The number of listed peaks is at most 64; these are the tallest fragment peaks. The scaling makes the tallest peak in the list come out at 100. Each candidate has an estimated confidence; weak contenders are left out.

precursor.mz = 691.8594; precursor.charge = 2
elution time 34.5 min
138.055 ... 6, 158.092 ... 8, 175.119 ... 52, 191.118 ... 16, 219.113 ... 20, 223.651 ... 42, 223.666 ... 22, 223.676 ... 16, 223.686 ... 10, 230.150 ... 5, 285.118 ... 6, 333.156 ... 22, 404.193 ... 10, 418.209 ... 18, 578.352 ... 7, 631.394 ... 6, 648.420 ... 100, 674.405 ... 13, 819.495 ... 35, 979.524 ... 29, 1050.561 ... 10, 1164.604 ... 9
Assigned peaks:
191.118 a2
219.113 b2
333.156 b3
404.193 b4
578.352 y5
674.405 y6-17
819.495 y8
979.524 y9
1050.561 y10
1164.604 y11
First choice: FANAC[+57.0215]GAITTTKK [strong]
Mods: carbamidomethylation on C5
Error: +1.3 ppm
Share of listed intensity explained: 37%
Bonds covered: 5 of 12
Measured neutral mass: 1381.704 Da
Residues whose order the peaks leave open: F1-A2, G6-I8, T9-K13

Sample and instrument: Origin (species): Cajanus cajan. Proteolysis: trypsin. Mass spectrometer used: Q Exactive HF.